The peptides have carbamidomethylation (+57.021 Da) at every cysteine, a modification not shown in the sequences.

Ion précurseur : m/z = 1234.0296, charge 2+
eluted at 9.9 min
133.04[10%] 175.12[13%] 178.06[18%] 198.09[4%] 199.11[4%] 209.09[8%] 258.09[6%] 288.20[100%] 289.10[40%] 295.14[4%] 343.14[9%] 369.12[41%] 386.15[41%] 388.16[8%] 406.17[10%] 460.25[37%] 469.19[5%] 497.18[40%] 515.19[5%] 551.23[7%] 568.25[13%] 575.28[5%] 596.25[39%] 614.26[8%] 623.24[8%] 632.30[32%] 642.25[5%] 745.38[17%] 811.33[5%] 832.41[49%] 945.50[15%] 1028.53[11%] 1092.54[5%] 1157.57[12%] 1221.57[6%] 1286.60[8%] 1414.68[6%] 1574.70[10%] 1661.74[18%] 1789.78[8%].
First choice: EPCQVQSCQEEM[Oxidation]ISLGDGDIR 99%
Modified residues: oxidation on M12; Elemental formula: C97H159N29O40S3; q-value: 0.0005; Precursor neutral mass: 2466.045 Da; Stretches of unproven order: E1-Q4, Q6-E10, G18-D19
Marked peaks: 133.04 [immonium C(cam)], 175.12 [y1], 199.11 [a2], 209.09 [b2-H2O], 258.09 [int. PC], 288.20 [y2], 289.10 [int. CQ], 369.12 [b3-H2O], 386.15 [int. PCQ], 388.16 [int. CQV], 460.25 [y4], 497.18 [b4-H2O], 515.19 [b4], 575.28 [y5], 596.25 [b5-H2O], 614.26 [b5], 632.30 [y6], 745.38 [y7], 811.33 [b7-H2O], 832.41 [y8], 945.50 [y9], 1028.53 [y10-CH4SO], 1092.54 [y10], 1157.57 [y11-CH4SO], 1221.57 [y11], 1414.68 [y13-CH4SO], 1574.70 [y14-CH4SO], 1661.74 [y15-CH4SO]

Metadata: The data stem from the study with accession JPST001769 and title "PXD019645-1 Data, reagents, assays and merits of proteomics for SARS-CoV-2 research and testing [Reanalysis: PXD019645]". Proteins were cut into peptides with trypsin. Data acquired on Orbitrap Fusion Lumos.